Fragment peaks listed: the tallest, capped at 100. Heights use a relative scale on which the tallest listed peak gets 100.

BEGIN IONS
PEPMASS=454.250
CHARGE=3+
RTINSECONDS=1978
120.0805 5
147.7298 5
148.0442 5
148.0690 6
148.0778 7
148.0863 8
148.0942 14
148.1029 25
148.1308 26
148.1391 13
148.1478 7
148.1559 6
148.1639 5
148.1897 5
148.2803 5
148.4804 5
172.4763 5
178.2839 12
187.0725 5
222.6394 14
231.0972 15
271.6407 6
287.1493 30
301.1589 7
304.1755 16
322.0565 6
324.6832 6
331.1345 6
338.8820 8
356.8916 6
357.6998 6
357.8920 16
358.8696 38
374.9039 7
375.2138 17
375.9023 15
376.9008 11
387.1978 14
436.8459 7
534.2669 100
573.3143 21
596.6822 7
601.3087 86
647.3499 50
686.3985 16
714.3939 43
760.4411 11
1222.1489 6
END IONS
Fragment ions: y2 (231.0972), y3 (387.1978), y4 (534.2669), y5 (647.3499), y6 (760.4411), b2 (304.1755), b3 (375.2138), b5 (601.3087), b5^2 (301.1589), b6 (714.3939), b6^2 (357.6998), b2-NH3 (287.1493), a5 (573.3143), a6 (686.3985), immonium F (120.0805)
Proposed peptide: FRAPELLFRPD (confidence 99%)
Explained intensity: 57%
Source protein: Alpha-centractin (ACTR1A, P61163)
Position in protein: 256-266
Taxon: Homo sapiens
Precursor neutral mass: 1359.728 Da
Peptide ends: one end was not made by the enzyme

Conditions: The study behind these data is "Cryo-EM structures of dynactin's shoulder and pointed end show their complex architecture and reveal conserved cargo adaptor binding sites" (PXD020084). Sample from Homo sapiens. Proteins were cut into peptides with trypsin. The instrument used was Orbitrap Fusion Lumos.